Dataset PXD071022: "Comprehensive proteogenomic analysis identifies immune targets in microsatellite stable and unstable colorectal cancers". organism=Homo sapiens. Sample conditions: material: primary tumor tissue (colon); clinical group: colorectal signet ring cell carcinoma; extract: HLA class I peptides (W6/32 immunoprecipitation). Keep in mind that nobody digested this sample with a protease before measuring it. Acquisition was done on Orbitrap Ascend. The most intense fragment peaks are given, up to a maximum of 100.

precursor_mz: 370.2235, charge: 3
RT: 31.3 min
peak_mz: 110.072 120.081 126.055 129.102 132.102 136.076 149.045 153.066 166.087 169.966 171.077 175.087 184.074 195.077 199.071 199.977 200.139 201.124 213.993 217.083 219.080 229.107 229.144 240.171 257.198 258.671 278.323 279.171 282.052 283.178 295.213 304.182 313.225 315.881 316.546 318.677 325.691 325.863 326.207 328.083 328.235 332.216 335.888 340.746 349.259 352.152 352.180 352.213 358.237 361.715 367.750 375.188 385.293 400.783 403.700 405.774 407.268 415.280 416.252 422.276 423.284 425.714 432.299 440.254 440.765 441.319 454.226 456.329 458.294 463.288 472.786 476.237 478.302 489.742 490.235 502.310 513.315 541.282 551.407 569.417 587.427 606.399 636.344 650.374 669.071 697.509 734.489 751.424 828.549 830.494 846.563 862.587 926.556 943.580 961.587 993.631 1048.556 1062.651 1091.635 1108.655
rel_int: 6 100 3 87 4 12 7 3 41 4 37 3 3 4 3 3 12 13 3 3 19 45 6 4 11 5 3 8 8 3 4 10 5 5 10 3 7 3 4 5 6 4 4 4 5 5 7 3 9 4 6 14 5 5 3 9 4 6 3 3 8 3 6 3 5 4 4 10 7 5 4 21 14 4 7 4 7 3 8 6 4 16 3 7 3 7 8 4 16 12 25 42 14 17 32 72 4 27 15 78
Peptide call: DMKKKAKLF 99%
Modified residues: none
Formula: C51H89N13O12S
Mass error: +1.1 ppm
Matched intensity: 42%
Cleavages seen: 8 of 8
Protein match: Actin-binding LIM protein 1 (ABLIM1, O14639)
Protein positions: 770-778
Precursor neutral mass: 1107.649 Da
What each peak is: imm(F) 120.081 | y1 166.087 | a2 219.080 | y2 279.171 | int(AKL) 313.225 | int(KKA) 328.235 | y6(2+) 367.750 | int(KKK) 385.293 | y3 407.268 | y7-NH3(2+) 423.284 | int(KAKL) 441.319 | int(KKKA) 456.329 | b8-H2O(2+) 463.288 | y4 478.302 | y5 606.399 | y6 734.489 | b7 830.494 | y7 862.587 | b8-NH3 926.556 | b8 943.580 | y8 993.631 | prec 1108.655